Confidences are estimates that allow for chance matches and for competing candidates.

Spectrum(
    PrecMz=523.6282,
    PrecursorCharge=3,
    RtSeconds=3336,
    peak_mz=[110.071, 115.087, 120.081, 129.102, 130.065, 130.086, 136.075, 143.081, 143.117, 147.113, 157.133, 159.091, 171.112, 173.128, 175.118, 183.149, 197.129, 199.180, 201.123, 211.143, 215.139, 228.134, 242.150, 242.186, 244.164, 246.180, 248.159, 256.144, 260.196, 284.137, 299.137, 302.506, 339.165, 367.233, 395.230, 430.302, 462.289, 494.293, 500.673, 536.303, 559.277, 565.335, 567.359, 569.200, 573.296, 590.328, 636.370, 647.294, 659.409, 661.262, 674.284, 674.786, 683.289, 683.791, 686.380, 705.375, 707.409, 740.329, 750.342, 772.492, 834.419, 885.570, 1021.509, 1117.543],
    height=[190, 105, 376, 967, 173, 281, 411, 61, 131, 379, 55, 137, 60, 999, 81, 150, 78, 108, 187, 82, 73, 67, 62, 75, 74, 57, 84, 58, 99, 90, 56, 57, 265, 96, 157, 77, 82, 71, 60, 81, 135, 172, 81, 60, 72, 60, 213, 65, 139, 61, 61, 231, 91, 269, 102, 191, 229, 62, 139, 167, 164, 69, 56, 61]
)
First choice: LKPLPWENETTLK
Reliability: 0.99
Modified residues: none
Mass error: +1.1 ppm
Matched intensity: 26%
Backbone bonds with an ion: 7 of 12
Neutral mass: 1567.863 Da
Peaks accounted for:
- 129.102: y1-H2O
- 130.086: y1-NH3
- 147.113: y1
- 159.091: imm W
- 242.186: b2
- 260.196: y2
- 462.289: y4
- 559.277: y9 2+
- 705.375: y6
- 834.419: y7
- 1117.543: y9
Probably co-isolated: SKTQQILLATQLVK (3+, m/z 524.32): y2 246.180, b5 573.296, y6 659.409, b6 686.380, y7 772.492, y8 885.570

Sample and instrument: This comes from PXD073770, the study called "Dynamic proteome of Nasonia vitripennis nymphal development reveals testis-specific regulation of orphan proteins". The sample analysed here came from Nasonia vitripennis. The proteins underwent trypsin digestion. The data come from Q Exactive HF.